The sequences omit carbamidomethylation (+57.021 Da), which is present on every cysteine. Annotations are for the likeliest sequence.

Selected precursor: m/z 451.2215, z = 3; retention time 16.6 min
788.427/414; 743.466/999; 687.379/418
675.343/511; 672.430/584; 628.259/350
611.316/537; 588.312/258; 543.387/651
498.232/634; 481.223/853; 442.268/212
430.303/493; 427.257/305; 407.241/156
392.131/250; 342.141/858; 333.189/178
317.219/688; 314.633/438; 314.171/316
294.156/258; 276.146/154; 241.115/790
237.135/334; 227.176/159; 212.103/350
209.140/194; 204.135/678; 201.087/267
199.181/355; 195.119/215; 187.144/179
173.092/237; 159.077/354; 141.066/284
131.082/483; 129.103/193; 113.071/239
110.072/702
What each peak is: y3 342.141; y5 498.232; y6 611.316; b2 237.135; b4 481.223; b4²⁺ 241.115; b5 628.259; b5²⁺ 314.633; y4-H2O²⁺ 212.103; a2 209.140; internal GVH 294.156; internal PM[+15.9949]M[+15.9949] 392.131; internal IGVH 407.241; imm H 110.072
Possible sequences:
- HVPM[+15.9949]M[+15.9949]LIGVHGE [high, 99%]
Modified residues: oxidation on M4 and oxidation on M5
Molecular formula: C58H94N16O17S2
Precursor mass error: +0.2 ppm
Intensity explained: 41%
From protein: Lipoprotein-related protein (VC_1064, Q9KT41)
Position in protein: 132-143
Protein's organism: Vibrio cholerae
Residues the ladder does not order: H1-V2, P3-M4, G8-V9, H10-E12

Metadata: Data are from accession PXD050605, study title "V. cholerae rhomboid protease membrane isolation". organism=Vibrio cholerae O1 biovar El Tor str. N16961. Experimental condition: strain: N16961; material: membrane fraction; fraction: gel band 10. The proteins were cleaved with trypsin. For these measurements the instrument was Orbitrap Fusion Lumos.